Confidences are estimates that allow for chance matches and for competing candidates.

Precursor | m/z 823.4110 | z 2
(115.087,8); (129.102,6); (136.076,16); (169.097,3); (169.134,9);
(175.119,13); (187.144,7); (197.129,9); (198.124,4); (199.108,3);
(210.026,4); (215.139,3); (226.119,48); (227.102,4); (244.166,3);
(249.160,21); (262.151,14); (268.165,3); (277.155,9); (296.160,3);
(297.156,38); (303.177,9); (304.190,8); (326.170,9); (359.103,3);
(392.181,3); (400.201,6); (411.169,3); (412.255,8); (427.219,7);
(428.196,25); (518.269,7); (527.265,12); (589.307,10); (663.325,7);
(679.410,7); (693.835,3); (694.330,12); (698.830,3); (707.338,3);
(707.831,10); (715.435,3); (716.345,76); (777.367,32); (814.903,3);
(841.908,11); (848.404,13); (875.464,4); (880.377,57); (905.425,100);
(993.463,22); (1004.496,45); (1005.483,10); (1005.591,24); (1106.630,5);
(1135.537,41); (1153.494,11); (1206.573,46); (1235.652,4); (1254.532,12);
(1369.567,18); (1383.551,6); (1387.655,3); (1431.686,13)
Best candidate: LTPQAMVGAGMASQQR
Match confidence: 0.99
Alternative assignments: nothing close
Molecular formula: C67H116N22O22S2; Calculated mass: 1644.8076 Da; Error: -0.1 ppm; Explained intensity: 61%; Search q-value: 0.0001; Protein's organism: Synechocystis sp.; Precursor neutral mass: 1644.807 Da; Order taken from the database: L1-T2, P3-Q4, G10-M11, S13-Q14
Annotation:
905.425  y9
716.345  y14^2
226.119  internal-PQ
1206.573  y12
1004.496  y10
1135.537  y11
297.156  internal-PQA
777.367  y7
428.196  internal-PQAM
848.404  y8
1431.686  y14
175.119  y1
527.265  internal-PQAMV
589.307  y5
707.831  y14-NH3^2
303.177  y2
197.129  b2-H2O
187.144  a2
518.269  y4
198.124  internal-PQ-CO
814.903  precursor-NH3^2
199.108  internal-TP
215.139  b2
707.338  y14-H2O^2

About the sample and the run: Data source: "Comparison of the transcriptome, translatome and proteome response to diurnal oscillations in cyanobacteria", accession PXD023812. The sample was prepared from Synechocystis sp. PCC 6803 substr. GT-I. Sample details: strain: PCC 6803 substrain GT-I; material: cells; medium: BG-11; setting: turbidostat photobioreactor, artificial day-night light regime, 7% CO2. Protein cleavage by trypsin. Acquisition: HCD on Q Exactive HF.